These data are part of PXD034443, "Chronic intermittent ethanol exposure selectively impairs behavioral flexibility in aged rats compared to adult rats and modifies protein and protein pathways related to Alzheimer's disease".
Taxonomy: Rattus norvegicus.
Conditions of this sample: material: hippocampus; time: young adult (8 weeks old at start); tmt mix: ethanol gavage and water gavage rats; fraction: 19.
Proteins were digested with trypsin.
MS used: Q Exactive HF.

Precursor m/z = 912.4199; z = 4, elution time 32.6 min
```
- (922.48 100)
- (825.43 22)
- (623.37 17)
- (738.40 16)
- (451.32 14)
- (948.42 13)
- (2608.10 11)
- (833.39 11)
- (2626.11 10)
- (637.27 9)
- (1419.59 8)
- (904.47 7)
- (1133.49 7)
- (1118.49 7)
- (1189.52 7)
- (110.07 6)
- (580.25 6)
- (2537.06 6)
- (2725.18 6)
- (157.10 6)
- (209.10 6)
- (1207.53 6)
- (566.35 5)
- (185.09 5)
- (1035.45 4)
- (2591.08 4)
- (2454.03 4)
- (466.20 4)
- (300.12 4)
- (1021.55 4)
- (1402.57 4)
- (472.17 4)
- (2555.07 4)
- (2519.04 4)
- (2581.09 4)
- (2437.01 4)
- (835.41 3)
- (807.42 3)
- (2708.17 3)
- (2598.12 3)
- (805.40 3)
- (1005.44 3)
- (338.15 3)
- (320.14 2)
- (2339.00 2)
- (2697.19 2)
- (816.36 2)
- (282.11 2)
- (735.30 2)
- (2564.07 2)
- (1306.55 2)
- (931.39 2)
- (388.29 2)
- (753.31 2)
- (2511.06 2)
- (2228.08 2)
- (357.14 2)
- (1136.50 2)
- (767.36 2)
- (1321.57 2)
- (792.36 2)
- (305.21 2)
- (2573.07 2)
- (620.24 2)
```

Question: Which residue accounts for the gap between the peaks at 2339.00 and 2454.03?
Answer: The residue mass of aspartate (D) is 115.03, which matches the gap of 115.03.

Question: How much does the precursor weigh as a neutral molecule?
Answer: Result 3645.650 Da; calc: (m/z − 1.00728) × 4.

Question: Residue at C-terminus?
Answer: It is lysine (K).

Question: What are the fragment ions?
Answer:
451.32  y1 +K[TMTpro]
566.35  y2 +D
623.37  y3 +G
738.40  y4 +D
825.43  y5 +S
922.48  y6 +P
1021.55  y7 +V
2228.08  y20
209.10  b2 +HA
338.15  b3 +E
466.20  b4 +Q
580.25  b5 +N
637.27  b6 +G
833.39  b8 +PV
948.42  b9 +D
1005.44  b10 +G
1133.49  b11 +Q
1419.59  b14 +GDN
2339.00  b24
2454.03  b25 +D
2555.07  b26 +T
2626.11  b27 +A
2725.18  b28 +V
807.42  y5-H2O
904.47  y6-H2O
320.14  b3-H2O
620.24  b6-NH3
816.36  b8-NH3
931.39  b9-NH3
1402.57  b14-NH3
2437.01  b25-NH3
2537.06  b26-H2O
2608.10  b27-H2O
2708.17  b28-NH3
805.40  a8
2598.12  a27
2697.19  a28
157.10  internal-PS-CO
185.09  internal-PS
282.11  internal-PSD-H2O
300.12  internal-PSD
357.14  internal-PSDG
472.17  internal-PSDGD
110.07  immonium H
305.21  tag ion

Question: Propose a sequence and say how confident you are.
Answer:
#1 HAEQNGPVDGQGDNPGTQAAEHGADTAVPSDGDK[TMTpro] - very high